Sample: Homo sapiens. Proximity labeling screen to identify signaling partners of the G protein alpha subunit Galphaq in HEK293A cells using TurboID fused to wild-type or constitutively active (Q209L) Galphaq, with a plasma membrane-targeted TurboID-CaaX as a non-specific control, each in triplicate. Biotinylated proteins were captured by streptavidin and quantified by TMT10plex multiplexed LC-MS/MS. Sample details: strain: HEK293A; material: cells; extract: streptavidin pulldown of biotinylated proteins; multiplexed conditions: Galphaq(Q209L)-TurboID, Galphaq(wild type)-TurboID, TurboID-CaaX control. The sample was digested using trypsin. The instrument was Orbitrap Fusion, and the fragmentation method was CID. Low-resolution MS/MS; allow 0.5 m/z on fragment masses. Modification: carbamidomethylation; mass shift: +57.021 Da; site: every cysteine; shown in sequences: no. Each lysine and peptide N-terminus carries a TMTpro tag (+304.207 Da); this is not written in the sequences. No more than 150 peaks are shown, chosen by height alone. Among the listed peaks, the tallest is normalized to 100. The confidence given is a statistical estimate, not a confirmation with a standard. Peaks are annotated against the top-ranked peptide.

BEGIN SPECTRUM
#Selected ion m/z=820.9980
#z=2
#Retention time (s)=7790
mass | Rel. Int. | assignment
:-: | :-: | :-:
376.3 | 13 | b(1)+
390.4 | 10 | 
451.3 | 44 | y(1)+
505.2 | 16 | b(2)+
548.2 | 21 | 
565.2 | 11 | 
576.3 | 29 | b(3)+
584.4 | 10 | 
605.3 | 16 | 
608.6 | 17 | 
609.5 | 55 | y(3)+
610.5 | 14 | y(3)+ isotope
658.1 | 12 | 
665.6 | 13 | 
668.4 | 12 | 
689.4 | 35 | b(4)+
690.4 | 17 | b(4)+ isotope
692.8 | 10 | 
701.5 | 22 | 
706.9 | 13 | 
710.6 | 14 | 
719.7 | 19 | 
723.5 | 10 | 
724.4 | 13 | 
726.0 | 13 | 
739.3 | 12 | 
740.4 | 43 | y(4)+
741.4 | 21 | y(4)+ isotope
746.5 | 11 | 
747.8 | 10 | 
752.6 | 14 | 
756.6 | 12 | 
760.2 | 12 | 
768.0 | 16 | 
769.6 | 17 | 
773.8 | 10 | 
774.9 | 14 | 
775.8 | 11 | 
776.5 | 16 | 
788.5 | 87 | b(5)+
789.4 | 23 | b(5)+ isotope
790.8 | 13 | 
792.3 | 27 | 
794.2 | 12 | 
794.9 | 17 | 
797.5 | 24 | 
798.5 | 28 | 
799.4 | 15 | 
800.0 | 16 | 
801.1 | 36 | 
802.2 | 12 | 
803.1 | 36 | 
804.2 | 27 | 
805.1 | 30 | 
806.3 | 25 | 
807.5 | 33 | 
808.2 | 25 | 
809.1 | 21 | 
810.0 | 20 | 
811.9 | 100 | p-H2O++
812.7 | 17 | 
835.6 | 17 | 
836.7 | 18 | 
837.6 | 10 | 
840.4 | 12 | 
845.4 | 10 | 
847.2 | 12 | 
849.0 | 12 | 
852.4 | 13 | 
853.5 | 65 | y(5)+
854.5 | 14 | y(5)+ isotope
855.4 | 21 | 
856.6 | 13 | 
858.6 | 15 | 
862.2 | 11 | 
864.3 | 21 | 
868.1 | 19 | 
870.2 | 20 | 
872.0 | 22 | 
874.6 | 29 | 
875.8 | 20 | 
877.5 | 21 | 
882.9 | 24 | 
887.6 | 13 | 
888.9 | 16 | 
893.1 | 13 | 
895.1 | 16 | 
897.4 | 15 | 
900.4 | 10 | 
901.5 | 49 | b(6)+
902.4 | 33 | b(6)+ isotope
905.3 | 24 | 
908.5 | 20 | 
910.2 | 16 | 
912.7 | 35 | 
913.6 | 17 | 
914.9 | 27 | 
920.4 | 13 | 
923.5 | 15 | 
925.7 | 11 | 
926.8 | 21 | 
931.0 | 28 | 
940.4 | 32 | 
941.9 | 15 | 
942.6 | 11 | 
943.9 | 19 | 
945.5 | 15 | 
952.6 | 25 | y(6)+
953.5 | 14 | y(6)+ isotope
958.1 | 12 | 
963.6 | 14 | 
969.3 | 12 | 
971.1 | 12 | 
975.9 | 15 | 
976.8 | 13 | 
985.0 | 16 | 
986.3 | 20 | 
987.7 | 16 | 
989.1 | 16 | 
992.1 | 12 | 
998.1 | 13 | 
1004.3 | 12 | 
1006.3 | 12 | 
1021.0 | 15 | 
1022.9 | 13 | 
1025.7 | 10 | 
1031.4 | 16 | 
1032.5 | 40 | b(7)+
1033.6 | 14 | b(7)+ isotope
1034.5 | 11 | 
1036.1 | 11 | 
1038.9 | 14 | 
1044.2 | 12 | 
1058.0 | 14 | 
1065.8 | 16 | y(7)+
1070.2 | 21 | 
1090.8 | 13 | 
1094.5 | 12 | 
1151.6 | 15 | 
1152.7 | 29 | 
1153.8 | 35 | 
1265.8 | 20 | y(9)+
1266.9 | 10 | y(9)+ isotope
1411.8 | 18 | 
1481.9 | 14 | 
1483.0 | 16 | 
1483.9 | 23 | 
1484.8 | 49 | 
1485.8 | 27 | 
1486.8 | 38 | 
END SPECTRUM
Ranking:
* AEALVLMGTK - 99%
Modified residues: only the fixed ones
Theoretical neutral mass: 1639.9828 Da
Precursor mass error: -0.8 ppm
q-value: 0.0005
Measured neutral mass: 1639.981 Da
Order not shown by the fragments: G8-T9